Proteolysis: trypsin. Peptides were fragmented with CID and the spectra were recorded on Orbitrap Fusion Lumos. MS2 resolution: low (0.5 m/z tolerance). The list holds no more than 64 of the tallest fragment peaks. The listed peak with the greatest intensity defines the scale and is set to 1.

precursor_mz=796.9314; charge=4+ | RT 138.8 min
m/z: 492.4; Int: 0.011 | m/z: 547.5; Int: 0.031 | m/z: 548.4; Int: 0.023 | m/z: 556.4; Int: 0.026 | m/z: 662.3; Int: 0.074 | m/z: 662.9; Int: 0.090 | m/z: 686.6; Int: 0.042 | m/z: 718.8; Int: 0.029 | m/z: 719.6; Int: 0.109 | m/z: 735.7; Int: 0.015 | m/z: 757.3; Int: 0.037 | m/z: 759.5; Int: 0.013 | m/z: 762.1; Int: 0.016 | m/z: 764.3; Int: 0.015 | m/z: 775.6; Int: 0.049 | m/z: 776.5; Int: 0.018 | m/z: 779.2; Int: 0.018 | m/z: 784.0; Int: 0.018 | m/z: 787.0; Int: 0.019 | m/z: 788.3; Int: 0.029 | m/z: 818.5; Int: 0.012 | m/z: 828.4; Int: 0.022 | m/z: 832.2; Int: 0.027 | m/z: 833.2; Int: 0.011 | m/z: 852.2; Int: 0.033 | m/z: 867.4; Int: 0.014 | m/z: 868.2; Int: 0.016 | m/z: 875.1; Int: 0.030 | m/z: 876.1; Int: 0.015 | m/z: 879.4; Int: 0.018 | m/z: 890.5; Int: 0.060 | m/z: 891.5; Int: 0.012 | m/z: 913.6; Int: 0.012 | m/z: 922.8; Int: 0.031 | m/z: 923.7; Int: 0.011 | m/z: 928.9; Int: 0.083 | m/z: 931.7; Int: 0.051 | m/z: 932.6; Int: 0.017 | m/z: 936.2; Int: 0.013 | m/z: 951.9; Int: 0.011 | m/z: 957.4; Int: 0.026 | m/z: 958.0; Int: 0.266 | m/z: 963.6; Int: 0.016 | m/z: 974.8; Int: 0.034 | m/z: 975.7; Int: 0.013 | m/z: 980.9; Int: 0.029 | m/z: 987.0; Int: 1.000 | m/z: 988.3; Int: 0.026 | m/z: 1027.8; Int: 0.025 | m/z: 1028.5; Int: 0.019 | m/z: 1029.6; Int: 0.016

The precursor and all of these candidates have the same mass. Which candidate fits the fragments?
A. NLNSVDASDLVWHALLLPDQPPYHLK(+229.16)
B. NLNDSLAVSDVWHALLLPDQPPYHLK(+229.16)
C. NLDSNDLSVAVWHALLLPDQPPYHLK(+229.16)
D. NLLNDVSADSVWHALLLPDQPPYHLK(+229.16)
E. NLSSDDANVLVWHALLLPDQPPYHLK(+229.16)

NLSSDDANVLVWHALLLPDQPPYHLK(+229.16), candidate E.

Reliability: high
Fragment assignments: y16+++ (719.6), y11++ (775.6), y12++ (832.2), b16++ (875.1), y22+++ (928.9), y24+++ (987.0)